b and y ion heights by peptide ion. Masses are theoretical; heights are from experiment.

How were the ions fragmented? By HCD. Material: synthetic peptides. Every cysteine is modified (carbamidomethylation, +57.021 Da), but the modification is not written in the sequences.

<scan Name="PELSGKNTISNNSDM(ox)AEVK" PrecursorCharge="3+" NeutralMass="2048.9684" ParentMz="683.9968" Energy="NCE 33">
<masses>227.103 1110.473 838.383 795.355 340.187 909.398 246.181 912.444 147.113 708.323 593.296 827.426 855.902 1023.441 414.217 612.335 427.219 940.510 446.261 976.965 812.386 484.240 726.378 1223.557 375.224 514.275 902.905 1324.605</masses>
<heights>100 58 33 28 26 26 25 24 21 19 18 17 16 15 11 10 9 9 8 8 7 4 4 4 3 3 3 3</heights>
<assignment>"b2" "y10" "b16^2" "y7" "b3" "y8" "y2" "y17^2" "y1" "y6" "y5" "b8" "y16^2" "y9" "b8^2" "b6" "b4" "b9" "y4" "y18^2" "y15^2" "b5" "b7" "y11" "y3" "b10^2" "b17^2" "y12"</assignment>
</scan>

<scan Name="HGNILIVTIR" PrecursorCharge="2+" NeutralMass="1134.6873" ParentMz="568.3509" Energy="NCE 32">
<masses>998.636 941.614 195.088 175.119 714.487 827.571 601.403 422.215 309.131 961.583 535.299 488.319 648.383 389.251 288.203 747.451</masses>
<heights>100 71 68 61 60 37 30 25 24 20 14 13 9 7 3 3</heights>
<assignment>"y9" "y8" "b2" "y1" "y6" "y7" "y5" "b4" "b3" "b9" "b5" "y4" "b6" "y3" "y2" "b7"</assignment>
</scan>

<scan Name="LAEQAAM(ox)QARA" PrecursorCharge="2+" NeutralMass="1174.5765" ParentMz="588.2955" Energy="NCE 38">
<masses>185.128 734.361 663.324 445.252 592.287 862.420 246.156 991.463 317.193 314.171 332.166 442.230 513.267 296.647 496.235 367.684</masses>
<heights>100 78 66 47 42 40 29 29 23 22 9 8 8 7 3 2</heights>
<assignment>"b2" "y7" "y6" "y4" "y5" "y8" "y2" "y9" "y3" "b3" "y6^2" "b4" "b5" "y5^2" "y9^2" "y7^2"</assignment>
</scan>

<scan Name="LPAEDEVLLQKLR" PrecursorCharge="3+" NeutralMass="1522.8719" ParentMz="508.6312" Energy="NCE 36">
<masses>544.357 657.441 770.525 416.298 869.593 175.119 754.362 1113.663 288.203 211.144 998.636 621.856 705.901 557.335 329.224 655.293 1242.705 385.766 435.300 1313.742 499.821 282.181 411.224 526.251</masses>
<heights>100 100 93 45 32 27 27 26 23 19 19 17 17 16 12 12 12 10 10 9 6 3 3 2</heights>
<assignment>"y4" "y5" "y6" "y3" "y7" "y1" "b7" "y9" "y2" "b2" "y8" "y10^2" "y12^2" "y9^2" "y5^2" "b6" "y10" "y6^2" "y7^2" "y11" "y8^2" "b3" "b4" "b5"</assignment>
</scan>

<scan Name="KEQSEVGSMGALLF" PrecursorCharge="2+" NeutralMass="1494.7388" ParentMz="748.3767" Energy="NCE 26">
<masses>609.295 1217.583 279.170 552.753 1104.499 665.837 517.235 701.346 166.086 602.278 976.440 845.400 1033.462 392.254 758.368 386.203 795.407 1330.667 651.353 894.475 473.235 520.313 258.145 488.724</masses>
<heights>100 95 91 86 84 45 44 33 17 16 14 10 10 8 8 6 6 6 5 4 3 3 2 2</heights>
<assignment>"b12^2" "b12" "y2" "b11^2" "b11" "b13^2" "b10^2" "b6" "y1" "b5" "b9" "b8" "b10" "y3" "b7" "b3" "y8" "b13" "y6" "y9" "b4" "y5" "b2" "b9^2"</assignment>
</scan>

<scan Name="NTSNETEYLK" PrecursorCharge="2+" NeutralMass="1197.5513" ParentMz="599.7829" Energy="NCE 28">
<masses>983.468 216.098 896.436 653.350 782.393 147.113 423.260 260.197 552.303 1084.516 542.761 303.130 546.215 492.238</masses>
<heights>100 42 41 24 18 17 16 10 9 6 4 2 2 1</heights>
<assignment>"y8" "b2" "y7" "y5" "y6" "y1" "y3" "y2" "y4" "y9" "y9^2" "b3" "b5" "y8^2"</assignment>
</scan>

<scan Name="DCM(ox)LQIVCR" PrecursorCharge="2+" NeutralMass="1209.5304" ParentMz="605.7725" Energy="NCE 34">
<masses>675.361 547.302 434.218 788.445 276.065 423.100 335.150 175.119 935.480 536.184 664.243 777.327</masses>
<heights>100 89 76 72 70 70 55 48 18 14 6 3</heights>
<assignment>"y5" "y4" "y3" "y6" "b2" "b3" "y2" "y1" "y7" "b4" "b5" "b6"</assignment>
</scan>

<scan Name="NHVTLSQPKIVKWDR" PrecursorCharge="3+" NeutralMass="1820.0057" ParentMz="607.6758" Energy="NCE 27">
<masses>735.925 785.459 252.109 175.119 351.178 521.314 703.389 1041.620 559.819 604.320 816.473 628.859 685.401</masses>
<heights>100 100 69 31 31 31 23 23 15 15 15 8 8</heights>
<assignment>"y12^2" "y13^2" "b2" "y1" "b3" "y8^2" "y5" "y8" "b10^2" "y4" "y6" "y10^2" "y11^2"</assignment>
</scan>

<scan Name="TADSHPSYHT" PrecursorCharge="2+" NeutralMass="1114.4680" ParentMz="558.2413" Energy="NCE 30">
<masses>604.273 507.717 512.210 173.092 257.124 859.358 498.712 472.199 288.119 943.390 414.685 375.151 741.331 828.363 120.066</masses>
<heights>100 46 35 34 33 33 31 23 22 20 18 10 10 10 9</heights>
<assignment>"y5" "y9^2" "b5" "b2" "y2" "b8" "b9^2" "y8^2" "b3" "y8" "y7^2" "b4" "y6" "y7" "y1"</assignment>
</scan>

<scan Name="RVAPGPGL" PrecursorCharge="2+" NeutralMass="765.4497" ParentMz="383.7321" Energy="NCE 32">
<masses>481.288 635.362 286.176 327.214 132.102 343.198 440.250 256.177 189.123 424.267</masses>
<heights>100 24 23 15 11 5 4 3 2 2</heights>
<assignment>"b5" "b7" "y3" "b3" "y1" "y4" "y5" "b2" "y2" "b4"</assignment>
</scan>

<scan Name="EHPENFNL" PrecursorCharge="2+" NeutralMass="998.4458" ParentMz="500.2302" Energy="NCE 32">
<masses>607.247 267.109 132.102 754.315 246.145 493.204 868.358 364.162</masses>
<heights>100 61 57 40 18 18 14 11</heights>
<assignment>"b5" "b2" "y1" "b6" "y2" "b4" "b7" "b3"</assignment>
</scan>

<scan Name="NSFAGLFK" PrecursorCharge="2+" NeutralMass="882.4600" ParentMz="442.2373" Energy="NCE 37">
<masses>294.181 535.324 147.113 464.287 202.082 407.265 349.151 682.392 769.424</masses>
<heights>100 73 61 44 19 14 12 11 7</heights>
<assignment>"y2" "y5" "y1" "y4" "b2" "y3" "b3" "y6" "y7"</assignment>
</scan>